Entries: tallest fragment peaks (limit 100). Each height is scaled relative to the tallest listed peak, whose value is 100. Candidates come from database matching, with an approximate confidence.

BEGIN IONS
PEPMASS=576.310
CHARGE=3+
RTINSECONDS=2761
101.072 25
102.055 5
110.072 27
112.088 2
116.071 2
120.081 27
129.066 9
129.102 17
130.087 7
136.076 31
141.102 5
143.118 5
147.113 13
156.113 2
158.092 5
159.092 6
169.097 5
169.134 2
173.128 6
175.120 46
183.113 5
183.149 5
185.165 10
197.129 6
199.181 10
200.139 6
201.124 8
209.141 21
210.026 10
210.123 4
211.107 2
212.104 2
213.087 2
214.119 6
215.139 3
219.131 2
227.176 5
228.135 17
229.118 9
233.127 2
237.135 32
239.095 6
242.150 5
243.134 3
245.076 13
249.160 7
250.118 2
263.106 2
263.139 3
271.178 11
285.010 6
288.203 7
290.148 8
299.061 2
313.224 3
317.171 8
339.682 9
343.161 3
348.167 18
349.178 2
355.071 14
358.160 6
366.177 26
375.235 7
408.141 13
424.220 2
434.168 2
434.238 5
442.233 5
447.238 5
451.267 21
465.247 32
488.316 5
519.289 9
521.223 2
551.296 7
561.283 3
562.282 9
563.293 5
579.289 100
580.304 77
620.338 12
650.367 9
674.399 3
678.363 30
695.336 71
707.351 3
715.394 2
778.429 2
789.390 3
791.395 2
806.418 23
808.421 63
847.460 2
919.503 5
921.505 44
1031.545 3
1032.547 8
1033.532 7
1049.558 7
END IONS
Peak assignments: 175.120 y1, 288.203 y2, 451.267 y3, 580.304 y4, 695.336 y5, 808.421 y6, 921.505 y7, 1049.558 y8, 237.135 b2, 366.177 b3, 465.247 b4, 233.127 b4++, 579.289 b5, 290.148 b5++, 678.363 b6, 339.682 b6++, 806.418 b7, 919.503 b8, 158.092 y1-NH3, 271.178 y2-NH3, 434.238 y3-NH3, 791.395 y6-NH3, 1031.545 y8-H2O, 1032.547 y8-NH3, 447.238 b4-H2O, 561.283 b5-H2O, 789.390 b7-NH3, 209.141 a2, 551.296 a5, 650.367 a6, 199.181 LI-CO internal, 200.139 VQ-CO internal, 201.124 VE-CO internal, 211.107 VE-H2O internal, 214.119 VN internal, 227.176 LI internal, 228.135 VQ internal, 229.118 VE internal, 242.150 QL internal, 245.076 DE internal, 343.161 EVN internal, 358.160 IDE internal, 408.141 DEY internal, 442.233 VEVN internal, 521.223 IDEY internal, 101.072 imm Q, 102.055 imm E, 110.072 imm H, 112.088 imm R-NH3, 136.076 imm Y
Likeliest peptide: HVEVNVQLIDEYIR, probability 99%
PTMs: none | Elemental formula: C77H123N21O24 | Calculated mass: 1725.9050 Da | Share of listed intensity explained: 75% | Protein match: EF-hand calcium-binding domain-containing protein 5 (EFCAB5, A4FU69) | Protein positions: 1427-1440 | Taxon: Homo sapiens | Observed mass: 1725.908 Da | Stretches of unproven order: H1-V2

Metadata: The sample was prepared from Homo sapiens. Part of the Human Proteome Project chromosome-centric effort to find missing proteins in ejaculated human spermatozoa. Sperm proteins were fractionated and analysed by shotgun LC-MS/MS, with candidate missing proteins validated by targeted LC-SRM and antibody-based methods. Conditions of this sample: material: ejaculated spermatozoa. Protease for the digest: trypsin. Spectra were acquired by HCD fragmentation.